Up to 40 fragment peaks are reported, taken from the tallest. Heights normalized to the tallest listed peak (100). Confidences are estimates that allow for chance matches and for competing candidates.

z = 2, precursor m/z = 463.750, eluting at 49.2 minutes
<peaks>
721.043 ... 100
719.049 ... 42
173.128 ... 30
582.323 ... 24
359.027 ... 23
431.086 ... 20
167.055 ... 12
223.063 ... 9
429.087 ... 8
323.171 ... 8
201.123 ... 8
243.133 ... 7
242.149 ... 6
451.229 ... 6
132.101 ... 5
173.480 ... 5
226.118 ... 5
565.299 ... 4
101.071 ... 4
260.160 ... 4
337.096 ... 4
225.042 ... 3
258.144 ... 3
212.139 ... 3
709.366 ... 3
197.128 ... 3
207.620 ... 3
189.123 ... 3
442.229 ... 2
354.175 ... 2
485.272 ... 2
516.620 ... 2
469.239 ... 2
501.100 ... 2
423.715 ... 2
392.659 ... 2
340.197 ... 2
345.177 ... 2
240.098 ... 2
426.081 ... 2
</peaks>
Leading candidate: SLGSPPQQL, probability 99%
Mods: none; Molecular formula: C40H67N11O14; Order not fixed by the main ion series: S1-L2, P6-Q7
Peaks accounted for:
<peaks>
721.043 ... 100 = ?
719.049 ... 42 = ?
173.128 ... 30 = a2
582.323 ... 24 = y5
359.027 ... 23 = ?
431.086 ... 20 = ?
167.055 ... 12 = ?
223.063 ... 9 = ?
429.087 ... 8 = ?
323.171 ... 8 = int PPQ
201.123 ... 8 = b2
243.133 ... 7 = y2-NH3
242.149 ... 6 = y2-H2O
451.229 ... 6 = int PPQQ
132.101 ... 5 = y1
173.480 ... 5 = ?
226.118 ... 5 = ?
565.299 ... 4 = y5-NH3
101.071 ... 4 = imm Q
260.160 ... 4 = y2
337.096 ... 4 = ?
225.042 ... 3 = ?
258.144 ... 3 = b3
212.139 ... 3 = ?
709.366 ... 3 = ?
197.128 ... 3 = ?
207.620 ... 3 = ?
189.123 ... 3 = ?
442.229 ... 2 = b5
354.175 ... 2 = int PQQ
485.272 ... 2 = y4
516.620 ... 2 = ?
469.239 ... 2 = ?
501.100 ... 2 = ?
423.715 ... 2 = ?
392.659 ... 2 = ?
340.197 ... 2 = ?
345.177 ... 2 = b4
240.098 ... 2 = ?
426.081 ... 2 = ?
</peaks>

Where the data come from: The biological material was derived from Homo sapiens. Sample details: run type: fraction series; strain: SK-N-MC expressing HLA-A*02:01; material: cells; health: Ewing sarcoma; treatment: untreated; extract: HLA class I peptides (bb7.2 immunoprecipitation); fraction: 4. Data were acquired on peptides that had not been treated with a protease. MS/MS acquired on Orbitrap Fusion.